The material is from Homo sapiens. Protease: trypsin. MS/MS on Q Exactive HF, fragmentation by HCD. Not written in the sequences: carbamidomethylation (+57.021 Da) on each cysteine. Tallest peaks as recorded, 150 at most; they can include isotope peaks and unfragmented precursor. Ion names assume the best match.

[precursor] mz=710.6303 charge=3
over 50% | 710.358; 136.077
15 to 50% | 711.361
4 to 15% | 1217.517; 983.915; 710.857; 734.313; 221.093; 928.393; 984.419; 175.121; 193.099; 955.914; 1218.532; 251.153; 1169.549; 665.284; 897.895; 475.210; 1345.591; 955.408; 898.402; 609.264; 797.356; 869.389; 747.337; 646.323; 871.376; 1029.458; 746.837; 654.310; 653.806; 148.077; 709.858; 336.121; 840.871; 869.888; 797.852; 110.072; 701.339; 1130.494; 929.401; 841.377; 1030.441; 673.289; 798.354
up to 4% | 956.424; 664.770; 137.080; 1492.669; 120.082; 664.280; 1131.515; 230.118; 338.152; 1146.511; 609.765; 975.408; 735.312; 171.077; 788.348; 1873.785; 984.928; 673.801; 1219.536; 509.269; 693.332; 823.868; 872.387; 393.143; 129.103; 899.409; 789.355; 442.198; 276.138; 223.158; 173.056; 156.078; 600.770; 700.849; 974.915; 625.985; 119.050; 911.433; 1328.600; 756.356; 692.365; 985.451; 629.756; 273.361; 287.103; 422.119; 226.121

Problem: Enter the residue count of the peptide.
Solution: The peptide is 19 residues long.

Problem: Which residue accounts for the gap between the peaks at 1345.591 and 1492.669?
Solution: The separation is 147.078, consistent with phenylalanine (F) at residue mass 147.068.

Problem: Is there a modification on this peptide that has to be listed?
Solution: Yes, record dioxidation on M18.

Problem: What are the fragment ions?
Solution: 110.07 is imm. H; 120.08 is imm. F; 136.08 is imm. Y; 137.08 is imm. Y iso1; 173.06 is internal GD; 175.12 is y1; 193.10 is a2; 221.09 is b2; 276.14 is internal FQ; 287.10 is internal GDGG; 336.12 is b3; 338.15 is y2; 393.14 is b4; 475.21 is y3; 609.26 is y10++; 609.77 is y10++ iso1; 664.28 is y11-H2O++; 664.77 is y11-NH3++; 673.29 is y11++; 734.31 is y5; 735.31 is y5 iso1; 746.84 is y12++; 747.34 is y12++ iso1; 788.35 is y13-H2O++; 797.36 is y13++; 797.85 is y13++ iso1; 798.35 is y13++ iso2; 840.87 is y14++; 841.38 is y14++ iso1; 869.39 is y15++; 869.89 is y15++ iso1; 871.38 is y6; 897.90 is y16++; 898.40 is y16++ iso1; 928.39 is y7; 929.40 is y7 iso1; 955.41 is y17++; 955.91 is y17++ iso1; 956.42 is y17++ iso2; 974.92 is y18-H2O++; 975.41 is y18-NH3++; 983.92 is y18++; 984.42 is y18++ iso1; 984.93 is y18++ iso2; 1029.46 is y8; 1130.49 is y9; 1217.52 is y10; 1345.59 is y11; 1492.67 is y12

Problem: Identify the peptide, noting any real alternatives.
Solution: {"YGDGGSTFQSTTGHCVHM[Dioxidation]R": "probable, 90%"}